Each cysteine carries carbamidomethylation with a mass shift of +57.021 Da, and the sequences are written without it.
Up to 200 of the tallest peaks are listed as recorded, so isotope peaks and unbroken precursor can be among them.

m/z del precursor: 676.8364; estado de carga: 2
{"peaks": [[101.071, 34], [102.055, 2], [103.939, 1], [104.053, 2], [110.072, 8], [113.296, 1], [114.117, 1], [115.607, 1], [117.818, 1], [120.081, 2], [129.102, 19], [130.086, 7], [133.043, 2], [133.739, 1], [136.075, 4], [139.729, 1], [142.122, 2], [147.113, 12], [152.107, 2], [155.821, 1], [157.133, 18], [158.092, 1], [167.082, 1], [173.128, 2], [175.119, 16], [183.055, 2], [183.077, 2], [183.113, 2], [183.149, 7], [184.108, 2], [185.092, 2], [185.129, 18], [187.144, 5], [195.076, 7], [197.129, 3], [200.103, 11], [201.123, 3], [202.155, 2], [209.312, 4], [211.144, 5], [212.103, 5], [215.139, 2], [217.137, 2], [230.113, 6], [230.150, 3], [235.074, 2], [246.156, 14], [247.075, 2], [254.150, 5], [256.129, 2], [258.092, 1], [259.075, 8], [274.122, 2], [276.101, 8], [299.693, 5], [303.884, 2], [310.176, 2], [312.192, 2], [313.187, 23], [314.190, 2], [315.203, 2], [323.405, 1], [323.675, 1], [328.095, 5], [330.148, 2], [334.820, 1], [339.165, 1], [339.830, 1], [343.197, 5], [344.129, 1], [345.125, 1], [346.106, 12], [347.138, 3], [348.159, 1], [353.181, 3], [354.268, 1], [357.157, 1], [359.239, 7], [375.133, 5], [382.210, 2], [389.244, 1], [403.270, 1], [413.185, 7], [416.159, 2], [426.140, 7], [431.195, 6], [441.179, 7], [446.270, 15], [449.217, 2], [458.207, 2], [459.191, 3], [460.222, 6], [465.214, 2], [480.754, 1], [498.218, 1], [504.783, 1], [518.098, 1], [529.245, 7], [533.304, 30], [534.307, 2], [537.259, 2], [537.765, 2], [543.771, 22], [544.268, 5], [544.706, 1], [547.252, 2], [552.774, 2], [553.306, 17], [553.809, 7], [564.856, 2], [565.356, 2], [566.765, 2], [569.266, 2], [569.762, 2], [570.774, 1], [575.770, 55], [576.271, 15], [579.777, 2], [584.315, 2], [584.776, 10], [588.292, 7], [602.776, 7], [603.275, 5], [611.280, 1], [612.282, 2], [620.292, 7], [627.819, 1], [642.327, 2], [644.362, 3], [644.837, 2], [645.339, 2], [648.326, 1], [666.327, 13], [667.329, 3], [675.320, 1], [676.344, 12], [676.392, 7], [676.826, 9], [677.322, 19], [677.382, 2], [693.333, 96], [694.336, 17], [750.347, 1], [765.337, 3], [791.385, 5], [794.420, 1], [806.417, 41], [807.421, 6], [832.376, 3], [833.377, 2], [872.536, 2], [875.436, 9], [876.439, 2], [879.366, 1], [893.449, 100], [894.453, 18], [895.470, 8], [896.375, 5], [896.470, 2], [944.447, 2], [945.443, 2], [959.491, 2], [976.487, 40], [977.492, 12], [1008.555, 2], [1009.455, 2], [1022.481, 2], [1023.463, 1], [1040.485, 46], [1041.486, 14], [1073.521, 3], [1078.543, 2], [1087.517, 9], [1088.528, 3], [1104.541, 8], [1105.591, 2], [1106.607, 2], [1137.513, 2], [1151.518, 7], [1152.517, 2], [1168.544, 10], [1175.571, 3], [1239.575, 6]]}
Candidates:
#1 LAQM[+15.9949]SICSSLAR, probability 0.99
Elemental formula: C54H97N17O19S2
Precursor mass error: -0.4 ppm
Explained intensity: 62%
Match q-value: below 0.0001
What each peak is: 893.449 = y8 | 693.333 = y6 | 575.770 = y10-18^2 | 1040.485 = y9 | 806.417 = y7 | 976.487 = y9-64 | 101.071 = imm. Q | 533.304 = y5 | 313.187 = b3 | 185.129 = b2 | 157.133 = a2 | 894.453 = y8 13C | 694.336 = y6 13C | 175.119 = y1 | 576.271 = y10-18^2 13C | 446.270 = y4 | 1041.486 = y9 13C | 246.156 = y2 | 977.492 = y9-64 13C | 200.103 = int. AQ | 584.776 = y10^2 | 1168.544 = y10 | 875.436 = y8-18 | 276.101 = int. QM[+15.9949] | 1104.541 = y10-64 | 588.292 = y11-64^2 | 1151.518 = y10-17 | 359.239 = y3 | 620.292 = y11^2 | 529.245 = b5-18 | 1239.575 = y11 | 460.222 = b4 | 807.421 = y7 13C | 201.123 = int. SI | 347.138 = int. AQM[+15.9949] | 552.774 = y10-64^2 | 235.074 = int. M[+15.9949]S | 173.128 = int. SI-28 | 104.053 = imm. M | 133.043 = imm. C(cam) | 547.252 = b5 | 534.307 = y5 13C | 1022.481 = y9-18 | 1152.517 = y10-17 13C | 645.339 = precursor-64^2 13C | 314.190 = b3 13C | 644.837 = precursor-64^2 | 876.439 = y8-18 13C | 274.122 = int. IC | 642.327 = b6-18 | 183.113 = int. SI-18 | 330.148 = int. M[+15.9949]SI-18 | 348.159 = int. M[+15.9949]SI | 1023.463 = y9-17 | 158.092 = y1-17

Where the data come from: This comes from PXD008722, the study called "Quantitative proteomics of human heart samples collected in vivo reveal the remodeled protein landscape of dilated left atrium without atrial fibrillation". The specimen is from Homo sapiens. Experimental condition: material: right atrium biopsy; clinical group: mitral valve regurgitation; fraction: 5. Cleaved with trypsin. Fragment spectra were generated by HCD and measured on Q Exactive.